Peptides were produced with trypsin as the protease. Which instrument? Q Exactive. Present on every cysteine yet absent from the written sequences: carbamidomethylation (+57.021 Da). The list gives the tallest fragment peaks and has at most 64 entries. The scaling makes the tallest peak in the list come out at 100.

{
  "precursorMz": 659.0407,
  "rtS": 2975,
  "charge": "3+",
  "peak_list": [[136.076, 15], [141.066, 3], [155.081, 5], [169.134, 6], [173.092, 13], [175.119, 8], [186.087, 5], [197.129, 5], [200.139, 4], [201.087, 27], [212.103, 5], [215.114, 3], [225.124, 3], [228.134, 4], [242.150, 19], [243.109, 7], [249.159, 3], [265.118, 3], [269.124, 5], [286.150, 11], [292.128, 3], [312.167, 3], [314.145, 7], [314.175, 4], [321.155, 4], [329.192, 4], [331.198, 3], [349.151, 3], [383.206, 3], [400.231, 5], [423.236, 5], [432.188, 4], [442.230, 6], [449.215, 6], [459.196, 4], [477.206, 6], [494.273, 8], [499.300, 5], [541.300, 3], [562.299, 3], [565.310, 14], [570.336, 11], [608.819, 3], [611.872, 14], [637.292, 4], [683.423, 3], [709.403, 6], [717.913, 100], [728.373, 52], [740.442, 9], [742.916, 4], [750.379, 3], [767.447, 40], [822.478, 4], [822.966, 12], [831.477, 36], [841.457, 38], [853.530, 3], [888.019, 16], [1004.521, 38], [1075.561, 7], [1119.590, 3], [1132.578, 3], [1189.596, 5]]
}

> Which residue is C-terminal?
Arginine (R).

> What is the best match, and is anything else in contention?
#1 AEIQVPDRVNLGIAVAGPR, confident

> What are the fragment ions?
y1 175.119
y3 329.192
y4 400.231
y5 499.300
y6 570.336
y7 683.423
y8 740.442
y9 853.530
y12^2 611.872
y14^2 717.913
y15^2 767.447
y16^2 831.477
y17^2 888.019
b2 201.087
b3 314.175
b4 442.230
b5 541.300
y3-NH3 312.167
y4-NH3 383.206
y14-NH3^2 709.403
y16-H2O^2 822.478
y16-NH3^2 822.966
a2 173.092
int(GP) 155.081
int(VP-CO) 169.134
int(VP) 197.129
int(QV-CO) 200.139
int(QV) 228.134
int(IQ) 242.150
Apparently also in the isolation window: GAGGAYIYAAFTR/2 at m/z 659.33, with b3 186.087, b4 243.109, b5 314.145, y3 423.236, b6 477.206, y4 494.273, y5 565.310, y6 728.373, y7 841.457, y8 1004.521, y9 1075.561, y10 1132.578, y11 1189.596